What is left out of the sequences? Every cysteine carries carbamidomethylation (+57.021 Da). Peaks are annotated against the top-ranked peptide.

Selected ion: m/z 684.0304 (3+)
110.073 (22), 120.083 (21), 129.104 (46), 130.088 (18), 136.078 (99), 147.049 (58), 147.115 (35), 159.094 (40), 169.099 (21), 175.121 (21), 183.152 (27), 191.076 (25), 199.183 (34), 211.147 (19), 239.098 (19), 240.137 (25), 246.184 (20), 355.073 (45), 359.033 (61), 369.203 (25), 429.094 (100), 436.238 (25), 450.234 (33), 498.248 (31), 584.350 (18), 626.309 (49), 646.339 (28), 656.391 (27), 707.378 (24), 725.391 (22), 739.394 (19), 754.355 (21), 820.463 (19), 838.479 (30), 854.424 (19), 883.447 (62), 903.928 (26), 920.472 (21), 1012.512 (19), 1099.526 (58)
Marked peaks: 175.121 y_1; 369.203 y_3; 498.248 y_4; 626.309 y_5; 739.394 y_6; 883.447 y_8; 1099.526 y_10; 920.472 y_17++; 646.339 y_18+++; 211.147 b_2; 725.391 b_7; 838.479 b_8; 707.378 b_7-H2O; 820.463 b_8-H2O; 183.152 a_2; 110.073 imm H
Rank 1: LPLENASILSEGSLQEGHR 99%
Modified residues: none; Calculated mass: 2049.0491 Da; Error: +9.9 ppm; Explained intensity: 36%; Bonds covered: 11 of 18; Source protein: Probable RNA-binding protein 18 (RBM18, Q96H35); Protein's organism: Homo sapiens; Measured neutral mass: 2049.069 Da; Order taken from the database: L3-S7, S10-E11, G12-S13, G17-H18

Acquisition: The sample was obtained from Homo sapiens. MS/MS fragmentation: HCD.